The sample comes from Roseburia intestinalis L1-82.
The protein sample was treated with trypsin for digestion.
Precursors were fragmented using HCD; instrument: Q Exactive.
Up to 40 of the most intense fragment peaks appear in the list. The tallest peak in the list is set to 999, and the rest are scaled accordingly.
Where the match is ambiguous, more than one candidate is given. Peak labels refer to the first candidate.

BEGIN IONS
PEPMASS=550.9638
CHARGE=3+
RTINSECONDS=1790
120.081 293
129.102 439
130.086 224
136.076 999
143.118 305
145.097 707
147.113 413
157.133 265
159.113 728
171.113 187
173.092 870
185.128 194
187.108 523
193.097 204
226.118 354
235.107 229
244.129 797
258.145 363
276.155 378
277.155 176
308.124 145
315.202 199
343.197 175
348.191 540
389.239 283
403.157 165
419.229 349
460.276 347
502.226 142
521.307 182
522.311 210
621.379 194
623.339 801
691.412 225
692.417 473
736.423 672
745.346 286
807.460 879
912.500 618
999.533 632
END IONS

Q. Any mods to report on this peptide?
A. None to report.

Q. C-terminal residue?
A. Lysine, K.

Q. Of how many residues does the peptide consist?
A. Peptide length = 17 residues.

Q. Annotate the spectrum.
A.
ion	m/z
y1+ +K	147.113
y2+ +E	276.155
y3+ +I	389.239
y4+ +A	460.276
y5+ +Y	623.339
y6+ +I	736.423
y7+ +A	807.460
b2+ +TA	173.092
b3+ +A	244.129
b4+ +V	343.197
b9+	745.346
y1-H2O+	129.102
y1-NH3+	130.086
y2-H2O+	258.145
b3-H2O+	226.118
a2+	145.097
a4+	315.202
int. AV-CO	143.118
int. AI-CO	157.133
int. VS-CO	159.113
int. AV	171.113
int. AI	185.128
int. VS	187.108
int. YA	235.107
int. IY	277.155
int. AIY	348.191
int. AIYA	419.229
immonium Y	136.076

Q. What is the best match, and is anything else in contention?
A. TAAVSGSGNVAIYAIEK (0.99)

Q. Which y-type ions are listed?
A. y1, y2, y3, y4, y5, y6 and y7.